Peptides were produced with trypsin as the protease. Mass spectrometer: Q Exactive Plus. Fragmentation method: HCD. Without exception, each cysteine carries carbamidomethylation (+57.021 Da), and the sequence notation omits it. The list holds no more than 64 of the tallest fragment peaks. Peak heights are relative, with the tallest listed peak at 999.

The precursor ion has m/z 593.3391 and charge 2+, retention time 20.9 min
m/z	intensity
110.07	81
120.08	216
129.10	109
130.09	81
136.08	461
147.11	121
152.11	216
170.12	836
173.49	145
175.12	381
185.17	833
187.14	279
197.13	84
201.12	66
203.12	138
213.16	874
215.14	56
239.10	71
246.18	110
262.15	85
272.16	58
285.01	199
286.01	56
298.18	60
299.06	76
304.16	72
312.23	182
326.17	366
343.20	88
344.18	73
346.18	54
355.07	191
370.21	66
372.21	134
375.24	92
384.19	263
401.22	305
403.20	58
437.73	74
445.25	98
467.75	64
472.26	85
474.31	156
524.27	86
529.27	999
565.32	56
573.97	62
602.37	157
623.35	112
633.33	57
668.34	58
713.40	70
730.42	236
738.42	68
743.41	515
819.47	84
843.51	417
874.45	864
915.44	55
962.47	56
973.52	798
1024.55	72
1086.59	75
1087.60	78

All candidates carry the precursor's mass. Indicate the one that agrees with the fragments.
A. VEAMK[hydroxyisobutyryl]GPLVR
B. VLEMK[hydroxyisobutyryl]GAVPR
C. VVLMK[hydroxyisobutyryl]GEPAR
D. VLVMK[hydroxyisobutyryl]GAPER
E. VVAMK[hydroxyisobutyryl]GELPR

(D)

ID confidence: 0.90
Labelled peaks: y1+ +R = 175.12; y2+ +E = 304.16; y3+ +P = 401.22; y4+ +A = 472.26; y5+ +G = 529.27; y6+ +K[hydroxyisobutyryl] = 743.41; y6++ = 372.21; y7+ +M = 874.45; y7++ = 437.73; y8+ +V = 973.52; y9+ +L = 1086.59; b2+ +VL = 213.16; b3+ +V = 312.23; y3-NH3+ = 384.19; a2+ = 185.17; int. K[hydroxyisobutyryl]G = 272.16; int. K[hydroxyisobutyryl]GA = 343.20; int. MK[hydroxyisobutyryl] = 346.18; int. MK[hydroxyisobutyryl]G = 403.20; int. VMK[hydroxyisobutyryl] = 445.25; y9+ isotope = 1087.60